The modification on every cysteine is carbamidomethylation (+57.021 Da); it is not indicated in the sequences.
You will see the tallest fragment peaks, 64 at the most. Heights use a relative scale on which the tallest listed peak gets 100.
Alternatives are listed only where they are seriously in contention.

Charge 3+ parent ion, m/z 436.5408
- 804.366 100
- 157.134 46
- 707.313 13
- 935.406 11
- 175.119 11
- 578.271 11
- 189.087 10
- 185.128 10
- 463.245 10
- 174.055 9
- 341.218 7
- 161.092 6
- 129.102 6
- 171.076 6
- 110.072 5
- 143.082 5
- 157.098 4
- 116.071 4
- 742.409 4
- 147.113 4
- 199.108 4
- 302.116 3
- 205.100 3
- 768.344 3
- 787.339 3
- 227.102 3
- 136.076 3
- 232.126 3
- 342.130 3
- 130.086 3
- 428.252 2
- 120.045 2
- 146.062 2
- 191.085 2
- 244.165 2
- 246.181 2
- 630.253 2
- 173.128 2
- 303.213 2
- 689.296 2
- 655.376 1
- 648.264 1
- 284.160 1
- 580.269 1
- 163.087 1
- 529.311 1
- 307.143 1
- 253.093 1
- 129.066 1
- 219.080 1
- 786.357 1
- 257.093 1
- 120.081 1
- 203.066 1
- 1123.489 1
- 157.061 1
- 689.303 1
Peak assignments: y1 +R 175.119 | y2 +K 303.213 | y3 +C 463.245 | y3²⁺ 232.126 | y4 +D 578.271 | y5 +E 707.313 | y6 +P 804.366 | y7 +M 935.406 | y9 +ST 1123.489 | b2 +AL 185.128 | y5-H2O 689.303 | y6-H2O 786.357 | y6-NH3 787.339 | a2 157.134 | a3 244.165 | int. ST-CO 161.092 | int. ST-H2O 171.076 | int. ST 189.087 | int. PE-CO 199.108 | int. PE 227.102 | int. PED 342.130 | int. PEDCK 630.253
Peptide candidates:
  ALSTMPEDCKR (confidence 0.99)
Modifications: only the fixed ones
Matched intensity: 73%
Observed mass: 1306.601 Da
Order not shown by the fragments: A1-L2, S3-T4

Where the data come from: Organisms in this study: Spodoptera frugiperda and Trichoplusia ni. Conditions of this sample: strain: Sf21; material: cells; extract: tryptic peptides, high pH reversed-phase prefractionated; method: MaxQuant Andromeda peak list, HCD FTMS. The digesting enzyme was trypsin. Fragments with a clear isotope pattern were recalculated as singly charged ions.